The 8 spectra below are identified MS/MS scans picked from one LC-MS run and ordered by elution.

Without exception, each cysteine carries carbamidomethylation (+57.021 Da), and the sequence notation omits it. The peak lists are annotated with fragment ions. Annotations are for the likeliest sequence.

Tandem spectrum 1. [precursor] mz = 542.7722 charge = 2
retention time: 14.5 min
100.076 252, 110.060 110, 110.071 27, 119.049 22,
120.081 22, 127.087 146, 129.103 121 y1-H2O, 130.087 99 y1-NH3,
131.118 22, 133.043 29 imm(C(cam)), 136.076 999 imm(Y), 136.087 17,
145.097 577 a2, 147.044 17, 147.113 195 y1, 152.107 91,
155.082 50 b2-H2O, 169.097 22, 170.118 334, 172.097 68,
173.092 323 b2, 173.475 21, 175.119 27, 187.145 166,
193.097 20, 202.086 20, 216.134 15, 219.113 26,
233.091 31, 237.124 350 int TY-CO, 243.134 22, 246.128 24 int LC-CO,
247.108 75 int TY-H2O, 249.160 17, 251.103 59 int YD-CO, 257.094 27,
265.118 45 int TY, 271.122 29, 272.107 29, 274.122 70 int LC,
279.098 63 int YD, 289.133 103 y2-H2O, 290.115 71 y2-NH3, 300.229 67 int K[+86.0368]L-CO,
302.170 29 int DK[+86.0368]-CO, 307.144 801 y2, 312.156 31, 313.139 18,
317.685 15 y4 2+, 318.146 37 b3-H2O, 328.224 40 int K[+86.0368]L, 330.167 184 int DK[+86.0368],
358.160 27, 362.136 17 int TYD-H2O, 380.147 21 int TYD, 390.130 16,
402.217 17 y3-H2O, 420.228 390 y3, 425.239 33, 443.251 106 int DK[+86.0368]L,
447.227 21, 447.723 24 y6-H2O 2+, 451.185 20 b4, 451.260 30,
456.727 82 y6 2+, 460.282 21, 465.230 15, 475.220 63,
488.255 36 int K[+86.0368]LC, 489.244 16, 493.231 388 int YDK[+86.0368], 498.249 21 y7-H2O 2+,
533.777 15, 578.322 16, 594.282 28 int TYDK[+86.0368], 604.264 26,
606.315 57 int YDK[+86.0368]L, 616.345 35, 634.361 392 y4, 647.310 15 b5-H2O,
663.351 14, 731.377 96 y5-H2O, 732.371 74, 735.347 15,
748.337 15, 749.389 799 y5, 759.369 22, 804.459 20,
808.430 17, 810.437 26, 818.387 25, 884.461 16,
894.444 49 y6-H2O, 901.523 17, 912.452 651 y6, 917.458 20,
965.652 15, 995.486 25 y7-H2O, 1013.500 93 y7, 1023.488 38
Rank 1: ATYDK[+86.0368]LCK [probable, 90%]

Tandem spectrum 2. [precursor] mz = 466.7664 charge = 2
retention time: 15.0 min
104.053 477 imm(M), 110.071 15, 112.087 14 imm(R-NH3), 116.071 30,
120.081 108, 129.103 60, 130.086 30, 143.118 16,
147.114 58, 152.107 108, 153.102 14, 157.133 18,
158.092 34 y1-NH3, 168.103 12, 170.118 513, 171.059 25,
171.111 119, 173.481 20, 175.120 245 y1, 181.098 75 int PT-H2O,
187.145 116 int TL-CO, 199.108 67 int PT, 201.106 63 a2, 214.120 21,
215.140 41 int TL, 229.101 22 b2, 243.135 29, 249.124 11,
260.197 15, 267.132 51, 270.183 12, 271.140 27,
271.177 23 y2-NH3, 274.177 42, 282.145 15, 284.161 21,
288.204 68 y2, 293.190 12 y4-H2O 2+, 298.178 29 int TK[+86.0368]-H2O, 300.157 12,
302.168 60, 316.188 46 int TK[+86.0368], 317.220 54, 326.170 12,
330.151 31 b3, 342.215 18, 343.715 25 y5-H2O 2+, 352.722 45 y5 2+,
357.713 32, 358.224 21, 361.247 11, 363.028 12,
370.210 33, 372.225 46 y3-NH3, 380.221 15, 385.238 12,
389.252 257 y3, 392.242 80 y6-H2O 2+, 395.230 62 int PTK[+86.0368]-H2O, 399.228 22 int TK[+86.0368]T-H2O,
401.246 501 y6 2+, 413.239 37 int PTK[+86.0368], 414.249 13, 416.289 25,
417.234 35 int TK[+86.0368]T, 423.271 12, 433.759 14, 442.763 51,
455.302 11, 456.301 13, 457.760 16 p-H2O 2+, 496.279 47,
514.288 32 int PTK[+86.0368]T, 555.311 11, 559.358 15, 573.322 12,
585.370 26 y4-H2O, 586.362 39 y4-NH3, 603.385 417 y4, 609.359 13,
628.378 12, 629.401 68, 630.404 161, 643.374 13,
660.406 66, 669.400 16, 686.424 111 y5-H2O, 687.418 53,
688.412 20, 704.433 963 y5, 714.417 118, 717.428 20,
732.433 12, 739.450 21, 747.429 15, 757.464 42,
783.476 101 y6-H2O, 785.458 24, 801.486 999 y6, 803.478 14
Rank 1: MPTK[+86.0368]TLR [probable, 90%]

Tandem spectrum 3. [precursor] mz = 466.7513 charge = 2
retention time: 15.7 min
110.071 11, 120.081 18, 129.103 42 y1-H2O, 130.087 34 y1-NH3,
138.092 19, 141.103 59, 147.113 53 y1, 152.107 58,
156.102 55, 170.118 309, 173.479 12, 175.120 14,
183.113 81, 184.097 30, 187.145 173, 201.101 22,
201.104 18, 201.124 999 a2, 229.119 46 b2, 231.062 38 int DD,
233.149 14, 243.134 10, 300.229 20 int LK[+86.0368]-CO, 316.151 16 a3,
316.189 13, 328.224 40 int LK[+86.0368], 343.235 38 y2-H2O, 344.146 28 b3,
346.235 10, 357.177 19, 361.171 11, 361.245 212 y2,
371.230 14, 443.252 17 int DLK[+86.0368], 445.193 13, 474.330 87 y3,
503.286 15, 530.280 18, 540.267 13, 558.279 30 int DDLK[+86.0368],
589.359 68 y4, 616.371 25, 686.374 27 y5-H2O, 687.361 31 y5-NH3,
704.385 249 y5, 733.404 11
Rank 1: DLDDLK[+86.0368]K [probable, 90%]

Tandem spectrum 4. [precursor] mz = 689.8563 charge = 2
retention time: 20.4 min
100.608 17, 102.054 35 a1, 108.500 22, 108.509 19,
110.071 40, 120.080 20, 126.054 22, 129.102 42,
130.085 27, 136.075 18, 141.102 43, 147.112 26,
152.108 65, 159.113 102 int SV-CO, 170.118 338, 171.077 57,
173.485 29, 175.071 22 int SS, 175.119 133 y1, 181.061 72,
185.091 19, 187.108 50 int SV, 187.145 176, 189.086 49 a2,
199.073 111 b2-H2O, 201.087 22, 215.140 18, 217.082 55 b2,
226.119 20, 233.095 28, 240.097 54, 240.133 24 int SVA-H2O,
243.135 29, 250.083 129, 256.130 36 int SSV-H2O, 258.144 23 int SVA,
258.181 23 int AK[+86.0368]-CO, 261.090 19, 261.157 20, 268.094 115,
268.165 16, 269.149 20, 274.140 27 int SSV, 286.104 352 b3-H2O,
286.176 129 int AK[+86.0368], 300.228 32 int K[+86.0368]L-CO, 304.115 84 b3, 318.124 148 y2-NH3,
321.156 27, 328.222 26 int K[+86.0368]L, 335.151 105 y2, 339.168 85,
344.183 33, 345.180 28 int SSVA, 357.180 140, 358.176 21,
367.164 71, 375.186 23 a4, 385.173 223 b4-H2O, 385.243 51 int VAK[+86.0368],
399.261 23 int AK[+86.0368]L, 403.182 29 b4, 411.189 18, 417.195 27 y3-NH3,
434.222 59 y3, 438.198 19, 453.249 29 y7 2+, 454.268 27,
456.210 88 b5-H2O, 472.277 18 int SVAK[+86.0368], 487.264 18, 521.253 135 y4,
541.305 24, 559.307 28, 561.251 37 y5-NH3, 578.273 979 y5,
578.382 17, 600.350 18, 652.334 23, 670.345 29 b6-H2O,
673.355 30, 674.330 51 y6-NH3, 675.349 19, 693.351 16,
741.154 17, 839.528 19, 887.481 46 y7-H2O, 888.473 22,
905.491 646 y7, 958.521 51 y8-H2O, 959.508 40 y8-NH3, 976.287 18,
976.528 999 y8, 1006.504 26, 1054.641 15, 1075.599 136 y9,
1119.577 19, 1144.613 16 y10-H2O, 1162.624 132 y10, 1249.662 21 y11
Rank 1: ESSVAK[+86.0368]LGSVCR [probable, 90%]

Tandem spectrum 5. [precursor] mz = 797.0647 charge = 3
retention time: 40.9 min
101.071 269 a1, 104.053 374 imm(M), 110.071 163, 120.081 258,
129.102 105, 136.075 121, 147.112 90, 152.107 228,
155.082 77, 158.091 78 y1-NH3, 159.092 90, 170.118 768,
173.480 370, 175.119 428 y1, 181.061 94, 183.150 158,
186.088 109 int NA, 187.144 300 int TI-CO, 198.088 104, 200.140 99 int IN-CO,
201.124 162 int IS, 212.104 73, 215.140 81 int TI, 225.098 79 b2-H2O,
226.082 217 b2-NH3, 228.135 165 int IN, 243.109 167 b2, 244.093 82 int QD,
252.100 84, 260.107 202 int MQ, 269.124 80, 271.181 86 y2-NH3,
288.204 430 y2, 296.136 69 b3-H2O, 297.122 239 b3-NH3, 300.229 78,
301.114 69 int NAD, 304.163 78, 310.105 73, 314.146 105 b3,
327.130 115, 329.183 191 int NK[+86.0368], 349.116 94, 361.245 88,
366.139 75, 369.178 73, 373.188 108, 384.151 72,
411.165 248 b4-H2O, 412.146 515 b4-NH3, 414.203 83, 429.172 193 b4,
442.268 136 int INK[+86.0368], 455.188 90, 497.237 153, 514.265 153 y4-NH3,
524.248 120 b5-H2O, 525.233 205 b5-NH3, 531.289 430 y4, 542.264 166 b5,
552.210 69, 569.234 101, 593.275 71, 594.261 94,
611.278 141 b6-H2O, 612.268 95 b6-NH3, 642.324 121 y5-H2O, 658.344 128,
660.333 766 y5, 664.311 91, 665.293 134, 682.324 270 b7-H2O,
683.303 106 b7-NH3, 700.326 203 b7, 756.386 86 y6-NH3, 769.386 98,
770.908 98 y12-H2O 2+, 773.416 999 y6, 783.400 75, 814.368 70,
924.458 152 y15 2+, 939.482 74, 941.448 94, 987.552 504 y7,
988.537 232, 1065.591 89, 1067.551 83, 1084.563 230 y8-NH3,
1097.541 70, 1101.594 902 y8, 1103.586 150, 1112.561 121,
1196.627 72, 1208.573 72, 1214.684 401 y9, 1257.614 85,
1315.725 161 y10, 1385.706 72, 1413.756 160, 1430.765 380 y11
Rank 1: QNADISAMQDTINK[+86.0368]LENELR [probable, 90%]

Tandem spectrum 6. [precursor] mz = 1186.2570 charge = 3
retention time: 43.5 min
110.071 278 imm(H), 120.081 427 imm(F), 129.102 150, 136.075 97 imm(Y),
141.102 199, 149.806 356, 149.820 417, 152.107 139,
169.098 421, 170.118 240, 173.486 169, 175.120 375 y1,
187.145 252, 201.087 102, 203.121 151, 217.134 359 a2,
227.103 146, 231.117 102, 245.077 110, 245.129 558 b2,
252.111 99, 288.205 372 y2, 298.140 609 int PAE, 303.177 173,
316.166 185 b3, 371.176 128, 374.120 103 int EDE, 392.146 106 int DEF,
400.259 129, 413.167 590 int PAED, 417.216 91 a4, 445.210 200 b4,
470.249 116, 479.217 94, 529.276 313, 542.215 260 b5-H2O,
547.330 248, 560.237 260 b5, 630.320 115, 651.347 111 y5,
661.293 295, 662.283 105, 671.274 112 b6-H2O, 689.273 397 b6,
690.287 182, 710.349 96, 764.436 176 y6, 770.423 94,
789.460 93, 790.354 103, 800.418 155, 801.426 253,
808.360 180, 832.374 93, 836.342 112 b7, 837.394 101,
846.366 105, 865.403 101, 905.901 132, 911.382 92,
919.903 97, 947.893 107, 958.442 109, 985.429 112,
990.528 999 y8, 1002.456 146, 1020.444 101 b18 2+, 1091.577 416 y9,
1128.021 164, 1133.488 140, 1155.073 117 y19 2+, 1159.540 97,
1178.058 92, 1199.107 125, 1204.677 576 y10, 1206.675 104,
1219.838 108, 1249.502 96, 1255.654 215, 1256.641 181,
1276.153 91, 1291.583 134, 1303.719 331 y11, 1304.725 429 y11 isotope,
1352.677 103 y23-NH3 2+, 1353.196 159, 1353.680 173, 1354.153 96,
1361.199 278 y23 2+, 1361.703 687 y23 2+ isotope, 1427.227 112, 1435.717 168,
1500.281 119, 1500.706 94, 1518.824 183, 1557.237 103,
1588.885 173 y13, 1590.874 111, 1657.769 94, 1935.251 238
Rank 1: FPAEDEFPDLSSHNNHMAK[+86.0368]VLTPELYAELR [probable, 85%]

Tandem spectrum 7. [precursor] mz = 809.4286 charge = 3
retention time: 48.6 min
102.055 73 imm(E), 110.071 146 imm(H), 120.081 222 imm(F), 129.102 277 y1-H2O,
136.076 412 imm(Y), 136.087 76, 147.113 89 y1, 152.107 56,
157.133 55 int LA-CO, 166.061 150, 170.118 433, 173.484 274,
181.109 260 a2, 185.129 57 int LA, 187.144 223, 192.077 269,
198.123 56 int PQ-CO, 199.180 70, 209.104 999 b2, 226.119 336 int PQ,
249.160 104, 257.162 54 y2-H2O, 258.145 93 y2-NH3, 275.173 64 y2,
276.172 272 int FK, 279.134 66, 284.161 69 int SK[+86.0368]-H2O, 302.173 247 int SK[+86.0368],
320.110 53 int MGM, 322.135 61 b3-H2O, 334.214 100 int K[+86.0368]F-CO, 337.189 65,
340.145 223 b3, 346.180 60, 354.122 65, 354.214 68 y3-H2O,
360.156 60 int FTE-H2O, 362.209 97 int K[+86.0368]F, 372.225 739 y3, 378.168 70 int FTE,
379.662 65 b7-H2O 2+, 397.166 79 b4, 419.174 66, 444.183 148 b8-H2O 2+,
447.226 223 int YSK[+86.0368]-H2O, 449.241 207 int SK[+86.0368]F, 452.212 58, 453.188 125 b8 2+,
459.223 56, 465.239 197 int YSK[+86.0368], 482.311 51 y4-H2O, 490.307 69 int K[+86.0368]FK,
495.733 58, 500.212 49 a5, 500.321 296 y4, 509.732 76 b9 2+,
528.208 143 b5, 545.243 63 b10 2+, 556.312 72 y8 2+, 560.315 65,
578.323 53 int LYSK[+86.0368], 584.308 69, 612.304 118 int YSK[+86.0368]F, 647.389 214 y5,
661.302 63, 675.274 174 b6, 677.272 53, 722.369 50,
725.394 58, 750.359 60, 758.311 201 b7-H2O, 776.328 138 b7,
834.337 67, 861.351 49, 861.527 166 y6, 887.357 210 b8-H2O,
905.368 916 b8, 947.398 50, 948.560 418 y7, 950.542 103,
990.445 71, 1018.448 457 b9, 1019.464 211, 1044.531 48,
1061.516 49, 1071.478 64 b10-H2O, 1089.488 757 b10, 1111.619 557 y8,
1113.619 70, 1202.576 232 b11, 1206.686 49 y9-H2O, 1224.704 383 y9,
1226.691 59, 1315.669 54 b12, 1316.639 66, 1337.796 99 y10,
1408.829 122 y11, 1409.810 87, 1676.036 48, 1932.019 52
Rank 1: AHMGMFTELAILYSK[+86.0368]FKPQK [probable, 90%]

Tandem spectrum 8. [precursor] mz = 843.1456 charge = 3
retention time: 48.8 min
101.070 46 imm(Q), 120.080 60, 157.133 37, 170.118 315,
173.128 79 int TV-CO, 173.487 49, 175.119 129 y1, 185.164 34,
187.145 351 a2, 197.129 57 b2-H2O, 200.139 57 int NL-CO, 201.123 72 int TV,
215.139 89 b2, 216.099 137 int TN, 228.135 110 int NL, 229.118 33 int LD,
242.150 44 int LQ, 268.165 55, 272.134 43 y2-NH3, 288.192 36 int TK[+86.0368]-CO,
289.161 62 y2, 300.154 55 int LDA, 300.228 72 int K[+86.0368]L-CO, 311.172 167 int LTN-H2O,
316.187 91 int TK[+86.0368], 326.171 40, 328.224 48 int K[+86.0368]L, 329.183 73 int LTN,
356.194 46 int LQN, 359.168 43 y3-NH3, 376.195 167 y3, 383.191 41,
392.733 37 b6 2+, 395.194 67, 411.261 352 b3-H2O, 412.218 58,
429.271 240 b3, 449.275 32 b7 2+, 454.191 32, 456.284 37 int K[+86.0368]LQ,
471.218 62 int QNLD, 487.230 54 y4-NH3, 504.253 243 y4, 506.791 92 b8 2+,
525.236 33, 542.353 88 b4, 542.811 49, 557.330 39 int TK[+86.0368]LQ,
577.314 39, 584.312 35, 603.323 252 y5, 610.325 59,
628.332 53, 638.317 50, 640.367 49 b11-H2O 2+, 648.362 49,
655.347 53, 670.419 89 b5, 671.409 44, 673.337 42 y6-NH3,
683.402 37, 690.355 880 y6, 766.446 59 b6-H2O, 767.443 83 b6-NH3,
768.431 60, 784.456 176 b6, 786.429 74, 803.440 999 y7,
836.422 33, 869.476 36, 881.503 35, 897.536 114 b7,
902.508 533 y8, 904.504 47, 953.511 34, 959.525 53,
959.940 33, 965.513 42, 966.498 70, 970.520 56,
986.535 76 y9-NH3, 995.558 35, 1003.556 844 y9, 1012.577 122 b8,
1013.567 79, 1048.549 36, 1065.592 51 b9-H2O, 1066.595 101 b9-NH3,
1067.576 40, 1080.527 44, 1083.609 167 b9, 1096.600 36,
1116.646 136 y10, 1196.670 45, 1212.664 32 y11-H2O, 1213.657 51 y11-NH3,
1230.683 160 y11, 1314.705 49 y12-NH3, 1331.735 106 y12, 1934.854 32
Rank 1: ITK[+86.0368]LQNLDALTNLTVLSVQSNR [probable, 90%]

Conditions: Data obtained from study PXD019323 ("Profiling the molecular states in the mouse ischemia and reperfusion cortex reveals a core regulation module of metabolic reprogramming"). Species of origin: Mus musculus. Digestion: trypsin. Spectra were recorded on Q Exactive Plus using HCD fragmentation.